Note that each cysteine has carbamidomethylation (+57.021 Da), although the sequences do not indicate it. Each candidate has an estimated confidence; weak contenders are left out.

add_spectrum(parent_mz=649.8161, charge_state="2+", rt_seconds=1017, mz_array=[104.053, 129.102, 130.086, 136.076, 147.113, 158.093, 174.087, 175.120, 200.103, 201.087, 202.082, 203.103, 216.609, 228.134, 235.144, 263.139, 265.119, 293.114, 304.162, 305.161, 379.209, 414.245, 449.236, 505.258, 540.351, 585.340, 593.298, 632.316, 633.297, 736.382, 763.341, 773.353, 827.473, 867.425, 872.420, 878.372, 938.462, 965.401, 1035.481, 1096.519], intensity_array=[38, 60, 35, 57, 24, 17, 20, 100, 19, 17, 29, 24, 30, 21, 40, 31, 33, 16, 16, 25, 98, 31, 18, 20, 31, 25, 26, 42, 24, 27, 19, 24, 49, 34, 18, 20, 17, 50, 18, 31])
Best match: TTGTAMSTVSASGK 90%
Modified residues: none
Intensity explained: 22%
Cleavages seen: 6 of 13
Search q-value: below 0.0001
Order not fixed by the main ion series: G3-T4, S7-V9, S10-G13
Peak labels: imm(M) = 104.053, y1-H2O = 129.102, y1-NH3 = 130.086, y1 = 147.113, b2 = 203.103, y5 = 449.236, y8 = 736.382, y9 = 867.425, y10 = 938.462

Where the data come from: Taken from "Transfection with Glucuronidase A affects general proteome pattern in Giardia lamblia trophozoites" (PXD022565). This sample is of Giardia duodenalis assemblage B origin. Conditions of this sample: strain: WBC6; material: trophozoites; genotype: wild type (untransfected); medium: modified TYI-S-33. Cleavage enzyme: trypsin. These are HCD spectra acquired on Q Exactive HF.